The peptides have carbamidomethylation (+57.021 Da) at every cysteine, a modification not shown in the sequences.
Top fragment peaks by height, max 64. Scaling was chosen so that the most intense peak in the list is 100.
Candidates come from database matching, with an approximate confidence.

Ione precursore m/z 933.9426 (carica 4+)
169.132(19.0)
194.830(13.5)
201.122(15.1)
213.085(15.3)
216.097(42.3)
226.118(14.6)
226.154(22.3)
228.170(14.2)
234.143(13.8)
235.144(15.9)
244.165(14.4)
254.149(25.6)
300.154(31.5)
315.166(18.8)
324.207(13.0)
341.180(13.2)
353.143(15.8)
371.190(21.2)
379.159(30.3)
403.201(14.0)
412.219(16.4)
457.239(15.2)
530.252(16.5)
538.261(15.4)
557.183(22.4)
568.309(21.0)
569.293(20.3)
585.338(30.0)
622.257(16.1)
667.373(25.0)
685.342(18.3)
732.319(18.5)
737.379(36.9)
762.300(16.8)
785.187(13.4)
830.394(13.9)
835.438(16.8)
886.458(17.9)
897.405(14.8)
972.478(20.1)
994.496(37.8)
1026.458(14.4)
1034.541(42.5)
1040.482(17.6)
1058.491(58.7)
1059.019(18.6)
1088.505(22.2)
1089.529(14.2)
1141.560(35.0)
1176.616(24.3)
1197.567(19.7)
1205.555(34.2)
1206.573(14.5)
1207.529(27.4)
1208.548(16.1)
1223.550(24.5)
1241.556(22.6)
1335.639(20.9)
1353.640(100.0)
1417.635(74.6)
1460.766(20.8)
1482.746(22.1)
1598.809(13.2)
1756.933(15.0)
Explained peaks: y3+ +FYK = 457.239; y4+ +K = 585.338; y9+ = 1058.491; y10+ +F = 1205.555; y12+ +PD = 1417.635; y17++ = 972.478; b3+ +GPV = 254.149; b4+ +S = 341.180; b6+ +QV = 568.309; b7+ +V = 667.373; b10+ +EED = 1040.482; b12+ +NS = 1241.556; y9-CH4SO+ = 994.496; y10-CH4SO+ = 1141.560; y12-CH4SO+ = 1353.640; b12-H2O+ = 1223.550; a3+ = 226.154; GIE internal = 300.154; VSQ internal = 315.166; AGIE internal = 371.190; YNT internal = 379.159; PVSQ internal = 412.219
Call: GPVSQVVEEDNSVYNTAGIEVKPDFPGGM[Oxidation]DKFYK - highly likely, 90%
Modifications: oxidation on M29
Molecular formula: C166H250N40O56S
Calculated mass: 3731.7665 Da
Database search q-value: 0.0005
Residues whose order the peaks leave open: G1-V3, Q5-V6, E8-D10, N11-S12, V13-A17, G18-K22, P23-D24, P26-D30, F32-K34

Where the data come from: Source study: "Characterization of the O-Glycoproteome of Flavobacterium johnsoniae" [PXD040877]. The sample material stems from Flavobacterium johnsoniae UW101. Recorded for this sample: strain: UW101; material: soluble fraction; extract: SDS-PAGE gel bands, trypsin digest. enzyme=trypsin. Acquisition was done on Orbitrap Fusion Lumos.